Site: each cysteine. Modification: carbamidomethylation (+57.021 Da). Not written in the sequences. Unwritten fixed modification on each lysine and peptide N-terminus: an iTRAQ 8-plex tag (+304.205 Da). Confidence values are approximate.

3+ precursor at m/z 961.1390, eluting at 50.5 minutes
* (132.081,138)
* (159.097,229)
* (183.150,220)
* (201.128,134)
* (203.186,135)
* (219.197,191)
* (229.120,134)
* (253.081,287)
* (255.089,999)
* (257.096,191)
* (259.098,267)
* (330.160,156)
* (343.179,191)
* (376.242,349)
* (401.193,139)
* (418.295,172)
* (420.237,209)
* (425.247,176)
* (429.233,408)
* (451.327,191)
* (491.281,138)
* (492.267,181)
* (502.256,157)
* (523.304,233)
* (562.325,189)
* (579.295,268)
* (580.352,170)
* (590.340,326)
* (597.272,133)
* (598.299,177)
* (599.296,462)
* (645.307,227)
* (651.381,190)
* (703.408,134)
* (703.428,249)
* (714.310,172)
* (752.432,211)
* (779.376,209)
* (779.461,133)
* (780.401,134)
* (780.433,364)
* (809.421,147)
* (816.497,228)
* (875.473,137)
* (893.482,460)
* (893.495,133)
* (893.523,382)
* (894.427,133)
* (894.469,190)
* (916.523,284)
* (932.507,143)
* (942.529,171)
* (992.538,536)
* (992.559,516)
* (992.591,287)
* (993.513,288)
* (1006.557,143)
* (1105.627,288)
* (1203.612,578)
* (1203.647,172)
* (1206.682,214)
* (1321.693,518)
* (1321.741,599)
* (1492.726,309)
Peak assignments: y5 (579.295); y8 (894.427); y9 (993.513); y11 (1203.647); b1 (420.237); b2 (491.281); b3 (590.340); b4 (703.428); b5 (816.497); b12 (1492.726)
Possible peptides:
- DAVILGSTNSDDWPIVDSLPSYGR, 0.90
Calculated mass: 2880.4448 Da
Precursor error: -17.2 ppm
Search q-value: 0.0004
Precursor neutral mass: 2880.395 Da
Order not fixed by the main ion series: G6-D12, P14-I15, D17-L19, P20-R24

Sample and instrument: Organism(s): Arachis hypogaea. Sample details: run type: fraction series; material: shell; extract: high-pH reversed-phase peptide fraction; itraq channels: mixed treatment conditions. Cleaved with trypsin. The measurements were made on TripleTOF 5600.